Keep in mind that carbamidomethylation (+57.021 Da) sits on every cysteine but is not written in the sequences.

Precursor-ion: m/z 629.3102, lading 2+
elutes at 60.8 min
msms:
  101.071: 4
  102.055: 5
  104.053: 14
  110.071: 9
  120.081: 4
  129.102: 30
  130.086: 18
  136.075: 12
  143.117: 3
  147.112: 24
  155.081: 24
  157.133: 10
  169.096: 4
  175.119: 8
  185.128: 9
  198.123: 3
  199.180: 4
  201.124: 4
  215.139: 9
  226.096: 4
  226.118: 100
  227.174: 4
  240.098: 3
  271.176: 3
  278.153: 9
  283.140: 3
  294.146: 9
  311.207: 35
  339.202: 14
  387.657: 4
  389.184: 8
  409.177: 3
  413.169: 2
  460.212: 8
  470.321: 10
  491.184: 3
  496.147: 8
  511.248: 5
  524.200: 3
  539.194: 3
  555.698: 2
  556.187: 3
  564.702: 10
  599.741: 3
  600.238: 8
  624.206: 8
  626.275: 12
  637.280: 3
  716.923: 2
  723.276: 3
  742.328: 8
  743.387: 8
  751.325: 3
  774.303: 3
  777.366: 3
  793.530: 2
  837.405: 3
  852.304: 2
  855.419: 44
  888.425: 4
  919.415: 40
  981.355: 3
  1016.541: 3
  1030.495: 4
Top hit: PGALPANLDDM(ox)K (prob. 99%)
Monoisotopic mass: 1256.6071 Da; Precursor mass error: -1.0 ppm; Intensity explained: 67%; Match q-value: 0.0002; Observed mass: 1256.606 Da; Order taken from the database: P1-G2, P5-A6
Interpreted peaks: {"104.053": "imm M", "129.102": "y1-H2O+", "130.086": "y1-NH3+", "147.112": "y1+", "155.081": "b2+", "157.133": "internal AL-CO", "169.096": "internal PA", "185.128": "internal AL", "198.123": "a3+", "226.118": "b3+", "283.140": "internal PAN", "294.146": "y2+", "311.207": "a4+", "339.202": "b4+", "409.177": "y3+", "460.212": "y8++", "511.248": "internal PANLD", "524.200": "y4+", "626.275": "internal PANLDD", "637.280": "y5+", "751.325": "y6+", "855.419": "y8-CH4SO+", "919.415": "y8+"}

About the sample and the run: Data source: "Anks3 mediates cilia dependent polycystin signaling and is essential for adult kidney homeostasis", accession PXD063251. Organism of origin: Mus musculus. Sample conditions: strain: Pkd1 flox/flox; Pax8rtTA; TetOCre; material: primary kidney cell culture; extract: anti-Anks3 immunoprecipitate, 75 kDa gel band. Digestion protease: trypsin. The instrument was Q Exactive Plus.